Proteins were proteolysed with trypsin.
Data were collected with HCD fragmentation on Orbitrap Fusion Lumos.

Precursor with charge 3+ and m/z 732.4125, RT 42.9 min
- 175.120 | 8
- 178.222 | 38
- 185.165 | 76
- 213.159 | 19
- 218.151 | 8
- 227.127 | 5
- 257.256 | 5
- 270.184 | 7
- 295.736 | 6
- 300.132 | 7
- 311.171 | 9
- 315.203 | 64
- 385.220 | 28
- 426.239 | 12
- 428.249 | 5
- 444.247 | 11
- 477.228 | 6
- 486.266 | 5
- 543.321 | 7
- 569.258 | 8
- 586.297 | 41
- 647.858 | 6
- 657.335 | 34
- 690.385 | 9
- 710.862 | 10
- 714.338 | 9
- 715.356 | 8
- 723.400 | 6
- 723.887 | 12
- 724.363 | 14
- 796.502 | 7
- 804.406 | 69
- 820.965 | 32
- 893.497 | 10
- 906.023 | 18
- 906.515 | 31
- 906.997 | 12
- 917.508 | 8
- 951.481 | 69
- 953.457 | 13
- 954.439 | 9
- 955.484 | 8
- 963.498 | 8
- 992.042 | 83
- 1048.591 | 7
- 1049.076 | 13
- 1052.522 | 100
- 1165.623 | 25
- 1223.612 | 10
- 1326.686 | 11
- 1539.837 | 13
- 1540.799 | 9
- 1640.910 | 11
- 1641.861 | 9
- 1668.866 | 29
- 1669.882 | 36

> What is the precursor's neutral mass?
2194.216 Da, the result of (m/z minus 1.00728) times 3.

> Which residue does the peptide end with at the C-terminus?
Lysine, i.e. K.

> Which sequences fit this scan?
VIGDGISANRPVVVQFVEPAK
Probability: 99%

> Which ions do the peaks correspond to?
185.165 a2; 213.159 b2; 218.151 y2; 270.184 b3; 315.203 y3; 426.239 y4-H2O; 444.247 y4; 543.321 y5; 690.385 y6; 820.965 y15^2+; 906.023 y17^2+; 917.508 y8; 992.042 y19^2+; 1048.591 y20^2+; 1640.910 y15
Probable second peptide in the scan: GGAGGLTFFAPNEAR, 2+, precursor 732.87. Ions: 175.120 y1; 300.132 b5; 586.297 y5; 657.335 y6; 804.406 y7; 1052.522 y9